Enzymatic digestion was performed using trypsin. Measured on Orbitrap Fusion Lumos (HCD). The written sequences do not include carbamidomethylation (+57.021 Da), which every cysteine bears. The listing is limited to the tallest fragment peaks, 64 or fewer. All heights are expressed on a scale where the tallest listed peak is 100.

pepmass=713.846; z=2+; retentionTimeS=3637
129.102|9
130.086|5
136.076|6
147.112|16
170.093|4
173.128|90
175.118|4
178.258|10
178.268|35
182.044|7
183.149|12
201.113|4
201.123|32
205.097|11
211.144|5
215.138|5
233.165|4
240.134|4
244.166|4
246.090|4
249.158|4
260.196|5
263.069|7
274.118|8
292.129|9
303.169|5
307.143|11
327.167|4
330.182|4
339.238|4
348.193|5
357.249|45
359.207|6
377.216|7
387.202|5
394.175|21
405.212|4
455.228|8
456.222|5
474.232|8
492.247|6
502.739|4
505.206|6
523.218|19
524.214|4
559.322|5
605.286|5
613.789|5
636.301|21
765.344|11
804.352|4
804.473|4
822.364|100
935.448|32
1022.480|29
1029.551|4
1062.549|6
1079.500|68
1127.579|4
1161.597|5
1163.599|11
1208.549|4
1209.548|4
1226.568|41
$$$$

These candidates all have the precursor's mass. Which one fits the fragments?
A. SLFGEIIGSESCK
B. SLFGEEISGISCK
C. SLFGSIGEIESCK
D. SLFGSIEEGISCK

Answer: C

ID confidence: secure
Explained peaks: 129.102 (y1-H2O); 130.086 (y1-NH3); 147.112 (y1); 173.128 (a2); 201.123 (b2); 205.097 (internal-FG); 274.118 (internal-FGS-H2O); 292.129 (internal-FGS); 307.143 (y2); 330.182 (b3-H2O); 348.193 (b3); 377.216 (a4); 387.202 (b4-H2O); 394.175 (y3); 405.212 (b4); 474.232 (b5-H2O); 492.247 (b5); 502.739 (y9-H2O++); 505.206 (y4-H2O); 523.218 (y4); 613.789 (y11++); 636.301 (y5); 765.344 (y6); 804.352 (y7-H2O); 822.364 (y7); 935.448 (y8); 1022.480 (y9); 1079.500 (y10); 1208.549 (y11-H2O); 1209.548 (y11-NH3); 1226.568 (y11)